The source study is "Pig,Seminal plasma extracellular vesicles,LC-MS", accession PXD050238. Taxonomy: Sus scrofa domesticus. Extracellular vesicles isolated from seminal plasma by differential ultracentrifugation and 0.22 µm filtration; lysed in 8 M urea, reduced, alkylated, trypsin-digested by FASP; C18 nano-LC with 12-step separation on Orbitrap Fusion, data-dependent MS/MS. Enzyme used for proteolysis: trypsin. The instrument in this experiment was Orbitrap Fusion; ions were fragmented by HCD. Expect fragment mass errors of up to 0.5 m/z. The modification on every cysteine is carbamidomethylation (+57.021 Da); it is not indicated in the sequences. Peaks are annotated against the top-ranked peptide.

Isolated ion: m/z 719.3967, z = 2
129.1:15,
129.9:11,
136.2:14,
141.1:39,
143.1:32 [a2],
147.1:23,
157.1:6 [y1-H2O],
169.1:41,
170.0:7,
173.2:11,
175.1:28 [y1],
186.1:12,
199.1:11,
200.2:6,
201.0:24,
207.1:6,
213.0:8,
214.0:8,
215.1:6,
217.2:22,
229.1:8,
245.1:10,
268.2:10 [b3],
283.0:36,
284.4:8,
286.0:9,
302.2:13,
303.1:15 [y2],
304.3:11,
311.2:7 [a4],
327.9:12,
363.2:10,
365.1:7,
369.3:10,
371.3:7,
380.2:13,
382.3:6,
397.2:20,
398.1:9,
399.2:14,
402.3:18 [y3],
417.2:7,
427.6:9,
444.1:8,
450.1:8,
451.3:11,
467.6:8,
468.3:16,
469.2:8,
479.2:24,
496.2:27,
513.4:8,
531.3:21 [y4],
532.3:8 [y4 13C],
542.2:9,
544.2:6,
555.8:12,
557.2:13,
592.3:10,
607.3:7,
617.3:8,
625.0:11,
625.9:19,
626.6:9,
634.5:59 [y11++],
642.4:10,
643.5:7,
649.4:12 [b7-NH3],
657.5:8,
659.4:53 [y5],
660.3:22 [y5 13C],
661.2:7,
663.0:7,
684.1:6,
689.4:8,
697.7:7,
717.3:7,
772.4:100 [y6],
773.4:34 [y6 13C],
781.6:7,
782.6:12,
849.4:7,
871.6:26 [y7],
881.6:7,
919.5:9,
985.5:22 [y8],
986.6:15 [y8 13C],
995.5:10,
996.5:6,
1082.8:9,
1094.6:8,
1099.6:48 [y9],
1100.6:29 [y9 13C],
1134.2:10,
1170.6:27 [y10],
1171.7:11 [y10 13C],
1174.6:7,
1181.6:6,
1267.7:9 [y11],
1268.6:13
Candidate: GIPANNVIQEVQR
Estimated probability: 0.99
PTMs: none
Formula: C61H104N20O20
Monoisotopic mass: 1436.7736 Da
Explained intensity: 41%
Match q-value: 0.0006
Precursor neutral mass: 1436.779 Da